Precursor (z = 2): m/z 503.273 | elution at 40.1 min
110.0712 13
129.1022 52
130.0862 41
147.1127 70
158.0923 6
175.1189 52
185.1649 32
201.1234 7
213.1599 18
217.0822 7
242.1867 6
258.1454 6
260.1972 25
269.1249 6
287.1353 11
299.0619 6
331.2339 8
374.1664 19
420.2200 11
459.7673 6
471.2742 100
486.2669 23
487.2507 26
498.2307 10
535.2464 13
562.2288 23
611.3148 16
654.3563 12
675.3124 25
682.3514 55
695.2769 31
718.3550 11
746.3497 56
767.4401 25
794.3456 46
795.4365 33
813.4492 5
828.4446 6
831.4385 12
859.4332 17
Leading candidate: RM(+15.99)EEIALK
Estimated confidence: very strong
Could also be: none close
Molecular formula: C42H76N12O14S
Monoisotopic mass: 1004.5325 Da
Explained intensity: 59%
Backbone bonds with an ion: 4 of 7
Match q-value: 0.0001
Protein's organism: Dehalobacter restrictus
Measured neutral mass: 1004.531 Da
Ion assignments:
- 471.2742: precursor-CH4SO²⁺
- 147.1127: y1
- 746.3497: b6
- 682.3514: b6-CH4SO
- 129.1022: y1-H2O
- 130.0862: y1-NH3
- 795.4365: b7-CH4SO
- 675.3124: b5
- 260.1972: y2
- 562.2288: b4
- 859.4332: b7
- 611.3148: b5-CH4SO
- 831.4385: a7
- 718.3550: a6
- 498.2307: b4-CH4SO
- 331.2339: y3
- 242.1867: y2-H2O
Apparently also in the isolation window: LVVC(+57.02)DSASR, charge 2, m/z 503.75; its peaks: y1 175.1189, b2 213.1599, y4 420.2200, y5 535.2464, y6 695.2769, y7 794.3456

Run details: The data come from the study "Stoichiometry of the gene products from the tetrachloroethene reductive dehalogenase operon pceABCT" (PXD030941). The origin of the sample is Dehalobacter restrictus. Proteolysis: trypsin. The mass spectrometer used was Orbitrap Exploris 480, with HCD as the fragmentation method.